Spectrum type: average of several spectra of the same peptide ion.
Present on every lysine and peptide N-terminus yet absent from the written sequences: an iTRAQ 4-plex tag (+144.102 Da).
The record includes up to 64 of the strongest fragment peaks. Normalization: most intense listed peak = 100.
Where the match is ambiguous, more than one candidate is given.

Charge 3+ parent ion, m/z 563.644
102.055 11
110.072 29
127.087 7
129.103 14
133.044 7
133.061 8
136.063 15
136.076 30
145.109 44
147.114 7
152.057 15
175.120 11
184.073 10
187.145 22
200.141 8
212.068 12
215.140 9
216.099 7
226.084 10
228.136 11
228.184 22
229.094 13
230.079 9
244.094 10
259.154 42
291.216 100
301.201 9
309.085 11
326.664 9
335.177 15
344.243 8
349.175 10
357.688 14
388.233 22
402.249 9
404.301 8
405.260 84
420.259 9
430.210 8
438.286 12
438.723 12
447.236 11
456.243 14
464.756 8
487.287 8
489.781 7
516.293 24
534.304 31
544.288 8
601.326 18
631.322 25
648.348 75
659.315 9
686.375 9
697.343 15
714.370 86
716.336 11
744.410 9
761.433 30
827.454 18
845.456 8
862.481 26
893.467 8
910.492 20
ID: NINNNLTINENK 0.99
Elemental formula: C65[13C]6H121N21[15N]2O24; Matched intensity: 65%; Backbone bonds with an ion: 8 of 11; Residues whose order the peaks leave open: I2-N5
Assignments:
m/z 291.22: y1
m/z 714.37: b5
m/z 405.26: y2
m/z 648.35: y4
m/z 145.11: cleaved tag
m/z 259.15: b1
m/z 534.30: y3
m/z 761.43: y5
m/z 862.48: y6
m/z 631.32: y4-17
m/z 516.29: y3-18
m/z 187.15: internal LT-28
m/z 388.23: y2-17
m/z 910.49: b7-18
m/z 827.45: b6
m/z 697.34: b5-17
m/z 229.09: internal NN
m/z 228.14: internal IN
m/z 102.06: imm. E
m/z 244.09: internal NE
m/z 226.08: internal NE-18
m/z 215.14: internal LT
m/z 686.38: a5
m/z 744.41: y5-17
m/z 845.46: y6-17
m/z 344.24: a2
m/z 200.14: internal IN-28
m/z 216.10: internal NE-28

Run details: This one is from Plasmodium falciparum. MS/MS fragmentation: HCD.